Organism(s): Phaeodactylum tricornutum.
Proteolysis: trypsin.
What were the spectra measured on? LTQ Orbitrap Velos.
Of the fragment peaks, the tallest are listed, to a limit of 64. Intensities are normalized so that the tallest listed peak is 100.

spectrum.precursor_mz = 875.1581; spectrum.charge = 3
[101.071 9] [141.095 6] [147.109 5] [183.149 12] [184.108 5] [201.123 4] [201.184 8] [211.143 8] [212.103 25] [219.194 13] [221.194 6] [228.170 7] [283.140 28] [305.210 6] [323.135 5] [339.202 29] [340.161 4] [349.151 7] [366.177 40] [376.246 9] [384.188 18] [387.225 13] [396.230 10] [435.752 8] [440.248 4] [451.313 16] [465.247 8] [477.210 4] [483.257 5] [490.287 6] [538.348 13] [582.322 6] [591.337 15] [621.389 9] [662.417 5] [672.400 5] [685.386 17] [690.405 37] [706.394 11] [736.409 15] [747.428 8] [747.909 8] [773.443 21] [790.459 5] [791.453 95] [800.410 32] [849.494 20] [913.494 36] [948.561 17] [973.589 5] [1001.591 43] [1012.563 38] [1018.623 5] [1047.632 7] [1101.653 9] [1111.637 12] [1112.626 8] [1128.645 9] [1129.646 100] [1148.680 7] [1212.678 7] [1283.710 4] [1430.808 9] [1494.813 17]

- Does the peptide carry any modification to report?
  Yes (an iTRAQ 8-plex tag on the N-terminus, oxidation on M17 and an iTRAQ 8-plex tag on K19).

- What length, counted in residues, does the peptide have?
  Length: 19 residues.

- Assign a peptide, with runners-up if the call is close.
  [iTRAQ8plex]-ANTVTPIQPNATVVLDM[Oxidation]SK[iTRAQ8plex] (almost certain, 99%)

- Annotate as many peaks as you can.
  101.07  Q immonium
183.15  PI-CO internal
184.11  PN-CO internal
201.12  TV internal
211.14  PI internal
212.10  PN internal
283.14  PNA internal
305.21  whole tag
339.20  PIQ internal
340.16  QPN internal
376.25  b1
384.19  PNAT internal
440.25  TPIQ internal
451.31  y1
483.26  PNATV internal
490.29  b2
538.35  y2
582.32  PNATVV internal
591.34  b3
621.39  y3-CH4SO
672.40  b4-H2O
685.39  y3
690.41  b4
736.41  y4-CH4SO
747.91  y11++
773.44  b5-H2O
791.45  b5
800.41  y4
849.49  y5-CH4SO
913.49  y5
948.56  y6-CH4SO
973.59  a7
1001.59  b7
1012.56  y6
1047.63  y7-CH4SO
1101.65  a8
1111.64  y7
1112.63  b8-NH3
1129.65  b8
1148.68  y8-CH4SO
1212.68  y8
1283.71  y9
1430.81  y11-CH4SO
1494.81  y11

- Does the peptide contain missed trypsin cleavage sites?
  None were missed.

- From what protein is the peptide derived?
  LsmAD domain-containing protein (PHATRDRAFT_44892, B7FW14), residues 140 to 158.